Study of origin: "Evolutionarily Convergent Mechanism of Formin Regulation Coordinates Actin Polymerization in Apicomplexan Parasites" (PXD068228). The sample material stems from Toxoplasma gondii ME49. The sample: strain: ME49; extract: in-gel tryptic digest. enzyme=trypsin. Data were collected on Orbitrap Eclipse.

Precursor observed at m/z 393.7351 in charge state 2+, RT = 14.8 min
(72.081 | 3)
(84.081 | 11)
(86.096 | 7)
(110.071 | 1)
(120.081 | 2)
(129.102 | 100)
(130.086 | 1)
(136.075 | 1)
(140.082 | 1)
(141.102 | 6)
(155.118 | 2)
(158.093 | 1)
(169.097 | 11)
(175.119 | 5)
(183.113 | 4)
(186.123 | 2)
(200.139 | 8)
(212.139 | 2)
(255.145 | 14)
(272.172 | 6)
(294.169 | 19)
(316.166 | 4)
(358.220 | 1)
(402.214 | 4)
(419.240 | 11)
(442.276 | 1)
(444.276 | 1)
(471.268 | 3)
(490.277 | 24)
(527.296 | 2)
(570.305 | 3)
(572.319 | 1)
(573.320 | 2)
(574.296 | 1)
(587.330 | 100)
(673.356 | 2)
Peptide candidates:
  AKPAFPR (0.99)
Formula: C37H59N11O8 | Error: +1.1 ppm | Share of listed intensity explained: 63% | Backbone bonds with an ion: 6 of 6 | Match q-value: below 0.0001 | From protein: Uncharacterized protein (TGME49_217680, S8EUV4) | Species: Toxoplasma gondii | Measured neutral mass: 785.456 Da
Explained peaks:
  175.119 y1
  272.172 y2
  419.240 y3
  490.277 y4
  587.330 y5
  294.169 y5++
  358.220 y6++
  200.139 b2
  158.093 y1-NH3
  255.145 y2-NH3
  402.214 y3-NH3
  570.305 y5-NH3
  183.113 b2-NH3
  141.102 internal PA-CO
  169.097 internal PA
  316.166 internal PAF
  84.081 immonium K-NH3
  120.081 immonium F